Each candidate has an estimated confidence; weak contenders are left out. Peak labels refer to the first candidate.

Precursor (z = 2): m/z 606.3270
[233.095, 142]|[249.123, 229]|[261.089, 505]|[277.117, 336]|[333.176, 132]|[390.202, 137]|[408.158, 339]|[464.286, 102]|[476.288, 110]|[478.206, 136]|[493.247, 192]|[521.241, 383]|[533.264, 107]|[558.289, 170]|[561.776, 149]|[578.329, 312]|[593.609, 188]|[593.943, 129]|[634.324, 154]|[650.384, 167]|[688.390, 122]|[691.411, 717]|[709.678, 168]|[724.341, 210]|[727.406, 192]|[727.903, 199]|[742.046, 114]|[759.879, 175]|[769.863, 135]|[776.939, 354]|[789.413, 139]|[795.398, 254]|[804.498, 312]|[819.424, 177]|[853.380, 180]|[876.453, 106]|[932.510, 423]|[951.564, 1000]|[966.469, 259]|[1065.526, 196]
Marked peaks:
y4: 464.286
y5 +N: 578.329
y6 +I: 691.411
y7 +I: 804.498
y8 +F: 951.564
y8(2+): 476.288
b2 +ME: 261.089
b3 +F: 408.158
b4 +I: 521.241
b5 +I: 634.324
a2: 233.095
a4: 493.247
internal EF-CO: 249.123
internal EF: 277.117
internal EFI: 390.202
Proposed peptide: MEFIINGFIK
Estimated confidence: 0.99
Lower-ranked matches: none
Formula: C58H90N12O14S; Theoretical neutral mass: 1210.6420 Da; Intensity explained: 52%; Backbone bonds with an ion: 5 of 9; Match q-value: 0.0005; Measured neutral mass: 1210.639 Da; Residues whose order the peaks leave open: M1-E2, G7-K10

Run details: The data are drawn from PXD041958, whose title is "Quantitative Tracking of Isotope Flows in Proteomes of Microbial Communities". The digestion used trypsin. The measurements used LTQ Orbitrap Velos as the mass spectrometer and CID for fragmentation.